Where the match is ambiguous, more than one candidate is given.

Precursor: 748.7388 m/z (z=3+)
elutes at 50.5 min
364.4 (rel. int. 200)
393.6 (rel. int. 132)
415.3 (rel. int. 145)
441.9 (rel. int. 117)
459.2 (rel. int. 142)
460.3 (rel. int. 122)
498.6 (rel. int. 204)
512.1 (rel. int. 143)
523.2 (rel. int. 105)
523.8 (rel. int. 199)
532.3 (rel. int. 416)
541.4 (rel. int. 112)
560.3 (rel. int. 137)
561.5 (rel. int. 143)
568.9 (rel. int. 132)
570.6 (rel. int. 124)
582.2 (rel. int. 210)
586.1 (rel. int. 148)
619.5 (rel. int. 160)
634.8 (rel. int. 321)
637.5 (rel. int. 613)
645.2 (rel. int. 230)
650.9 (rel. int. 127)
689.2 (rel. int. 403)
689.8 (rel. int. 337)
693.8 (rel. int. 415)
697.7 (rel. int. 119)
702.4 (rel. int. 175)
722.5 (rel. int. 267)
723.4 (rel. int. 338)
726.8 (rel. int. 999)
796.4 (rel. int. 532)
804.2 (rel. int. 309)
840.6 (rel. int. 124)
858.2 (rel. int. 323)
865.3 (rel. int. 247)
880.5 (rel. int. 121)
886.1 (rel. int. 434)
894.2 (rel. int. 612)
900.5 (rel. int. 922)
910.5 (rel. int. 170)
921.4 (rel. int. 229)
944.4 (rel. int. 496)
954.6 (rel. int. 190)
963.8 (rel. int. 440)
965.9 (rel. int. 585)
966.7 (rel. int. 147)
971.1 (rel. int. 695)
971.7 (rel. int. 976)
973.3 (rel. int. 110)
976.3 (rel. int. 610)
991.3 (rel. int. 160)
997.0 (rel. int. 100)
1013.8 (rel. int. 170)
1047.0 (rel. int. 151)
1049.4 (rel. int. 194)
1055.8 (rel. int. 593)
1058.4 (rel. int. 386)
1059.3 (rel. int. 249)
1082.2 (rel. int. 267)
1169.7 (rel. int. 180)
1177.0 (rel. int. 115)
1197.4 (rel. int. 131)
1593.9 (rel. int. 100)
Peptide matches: {"KGESLDDLLPEAFAVVREGAK": 0.99}
Mods: none
Monoisotopic mass: 2243.1798 Da
Precursor error: +6.6 ppm
Intensity explained: 27%
Bonds covered: 10 of 20
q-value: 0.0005
Species: Trichococcus patagoniensis
Neutral mass: 2243.195 Da
Explained peaks:
364.4 (rel. int. 200) [?]
393.6 (rel. int. 132) [?]
415.3 (rel. int. 145) [y8²⁺]
441.9 (rel. int. 117) [?]
459.2 (rel. int. 142) [?]
460.3 (rel. int. 122) [?]
498.6 (rel. int. 204) [?]
512.1 (rel. int. 143) [?]
523.2 (rel. int. 105) [?]
523.8 (rel. int. 199) [?]
532.3 (rel. int. 416) [?]
541.4 (rel. int. 112) [?]
560.3 (rel. int. 137) [y5]
561.5 (rel. int. 143) [?]
568.9 (rel. int. 132) [?]
570.6 (rel. int. 124) [?]
582.2 (rel. int. 210) [?]
586.1 (rel. int. 148) [?]
619.5 (rel. int. 160) [?]
634.8 (rel. int. 321) [b12²⁺]
637.5 (rel. int. 613) [y12²⁺]
645.2 (rel. int. 230) [?]
650.9 (rel. int. 127) [?]
689.2 (rel. int. 403) [?]
689.8 (rel. int. 337) [?]
693.8 (rel. int. 415) [y13²⁺]
697.7 (rel. int. 119) [?]
702.4 (rel. int. 175) [?]
722.5 (rel. int. 267) [?]
723.4 (rel. int. 338) [?]
726.8 (rel. int. 999) [?]
796.4 (rel. int. 532) [?]
804.2 (rel. int. 309) [?]
840.6 (rel. int. 124) [?]
858.2 (rel. int. 323) [b8]
865.3 (rel. int. 247) [y16²⁺]
880.5 (rel. int. 121) [?]
886.1 (rel. int. 434) [?]
894.2 (rel. int. 612) [?]
900.5 (rel. int. 922) [?]
910.5 (rel. int. 170) [?]
921.4 (rel. int. 229) [?]
944.4 (rel. int. 496) [?]
954.6 (rel. int. 190) [?]
963.8 (rel. int. 440) [?]
965.9 (rel. int. 585) [y18²⁺]
966.7 (rel. int. 147) [?]
971.1 (rel. int. 695) [b9]
971.7 (rel. int. 976) [?]
973.3 (rel. int. 110) [?]
976.3 (rel. int. 610) [y9]
991.3 (rel. int. 160) [?]
997.0 (rel. int. 100) [?]
1013.8 (rel. int. 170) [b19²⁺]
1047.0 (rel. int. 151) [?]
1049.4 (rel. int. 194) [b20²⁺ or y20-H2O²⁺]
1055.8 (rel. int. 593) [?]
1058.4 (rel. int. 386) [y20²⁺]
1059.3 (rel. int. 249) [?]
1082.2 (rel. int. 267) [?]
1169.7 (rel. int. 180) [?]
1177.0 (rel. int. 115) [?]
1197.4 (rel. int. 131) [b11]
1593.9 (rel. int. 100) [?]

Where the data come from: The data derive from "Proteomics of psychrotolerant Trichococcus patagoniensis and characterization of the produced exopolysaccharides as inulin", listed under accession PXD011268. Biological source: Trichococcus patagoniensis. The sample: strain: DSM 18806T; material: cells; treatment: growth at 30 °C; extract: French press lysate, in-gel tryptic digest; fraction: gel slice a. Protein digestion was performed with trypsin. Fragment spectra were generated by CID and measured on LTQ Orbitrap. Expect fragment mass errors of up to 0.5 m/z.